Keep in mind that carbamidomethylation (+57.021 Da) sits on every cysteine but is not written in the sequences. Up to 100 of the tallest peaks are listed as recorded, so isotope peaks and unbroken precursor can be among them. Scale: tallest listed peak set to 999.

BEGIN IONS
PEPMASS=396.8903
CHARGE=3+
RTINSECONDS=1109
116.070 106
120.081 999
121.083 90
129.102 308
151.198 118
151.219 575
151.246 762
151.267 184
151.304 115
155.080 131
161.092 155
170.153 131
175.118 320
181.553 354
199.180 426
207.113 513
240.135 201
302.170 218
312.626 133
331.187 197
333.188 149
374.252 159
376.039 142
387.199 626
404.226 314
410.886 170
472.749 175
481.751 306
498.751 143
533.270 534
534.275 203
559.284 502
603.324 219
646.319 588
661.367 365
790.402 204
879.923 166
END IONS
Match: LLATEKEASAR, probability 0.99
PTMs: none | Precursor error: -1.6 ppm | Bonds covered: 7 of 10 | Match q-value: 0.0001 | Source protein: Induced myeloid leukemia cell differentiation protein Mcl-1 (MCL1, Q07820) | Residues: 35-45 | Species: Homo sapiens | Measured neutral mass: 1187.649 Da
Assigned peaks:
mz,ion
387.199,y4-NH3
533.270,y5
199.180,a2
661.367,y6
175.118,y1
404.226,y4
481.751,y9++
790.402,y7
534.275,y5 13C
331.187,y6++
472.749,y9-H2O++
333.188,y3

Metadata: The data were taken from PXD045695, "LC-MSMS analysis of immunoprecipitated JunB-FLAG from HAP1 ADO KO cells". Sample from Homo sapiens. Sample conditions: strain: HAP1; material: cells; genotype: ADO knockout, transfected with JUNB-FLAG plasmid; health: chronic myelogenous leukemia derived cell line; treatment: non-targeting control siRNA; dose: 25 nM siRNA; medium: IMDM; extract: JUNB-FLAG immunoprecipitation (Flag-Trap), Arg-C digest. Acquisition: HCD on Orbitrap Eclipse.